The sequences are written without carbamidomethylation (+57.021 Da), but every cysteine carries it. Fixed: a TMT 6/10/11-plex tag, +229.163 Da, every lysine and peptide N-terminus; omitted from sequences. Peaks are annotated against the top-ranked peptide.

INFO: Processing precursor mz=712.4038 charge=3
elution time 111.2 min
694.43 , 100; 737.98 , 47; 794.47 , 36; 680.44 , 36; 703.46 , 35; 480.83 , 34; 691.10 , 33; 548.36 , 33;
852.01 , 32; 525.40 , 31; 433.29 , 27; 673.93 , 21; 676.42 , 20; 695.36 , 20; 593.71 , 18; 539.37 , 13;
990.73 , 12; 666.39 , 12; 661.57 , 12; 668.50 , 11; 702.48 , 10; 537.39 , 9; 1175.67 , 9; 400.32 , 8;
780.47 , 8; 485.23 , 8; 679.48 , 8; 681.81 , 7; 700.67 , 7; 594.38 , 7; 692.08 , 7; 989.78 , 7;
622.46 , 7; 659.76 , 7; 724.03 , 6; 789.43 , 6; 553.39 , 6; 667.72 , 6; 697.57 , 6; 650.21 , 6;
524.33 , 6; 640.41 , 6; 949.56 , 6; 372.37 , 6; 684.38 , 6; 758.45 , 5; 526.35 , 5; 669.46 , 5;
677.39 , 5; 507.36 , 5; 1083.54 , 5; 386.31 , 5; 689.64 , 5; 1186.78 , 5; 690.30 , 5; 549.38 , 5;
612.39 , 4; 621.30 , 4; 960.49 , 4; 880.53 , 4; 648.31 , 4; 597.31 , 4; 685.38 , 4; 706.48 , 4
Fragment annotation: 433.29 y2 | 548.36 y3 | 661.57 y4 | 789.43 y6 | 949.56 y7 | 1175.67 y9 | 960.49 b4 | 480.83 b4^2+ | 537.39 b5^2+ | 1186.78 b6 | 673.93 b7^2+ | 702.48 b8^2+ | 737.98 b9^2+ | 794.47 b10^2+ | 852.01 b11^2+ | 549.38 y3 13C
Proposed peptide: EKEDLLCGAIN(deam)GK
Reliability: very high, 99%
Modified residues: deamidation on N11
Formula: C84[13C]12H162N19[15N]3O29S
Theoretical neutral mass: 2134.1912 Da
Precursor mass error: -0.8 ppm
Species: Mus musculus
Residues whose order the peaks leave open: E1-D4, G12-K13

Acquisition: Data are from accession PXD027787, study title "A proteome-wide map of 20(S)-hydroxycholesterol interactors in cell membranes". Sample origin: Mus musculus. Sample conditions: strain: NIH3T3; material: cell lysate; extract: biotinylated 20(S)-hydroxycholesterol probe pulldown; method: TMT6plex labelling, real-time search. Cleavage enzyme: trypsin. Fragmentation technique: CID. Low-resolution MS/MS; allow 0.5 m/z on fragment masses.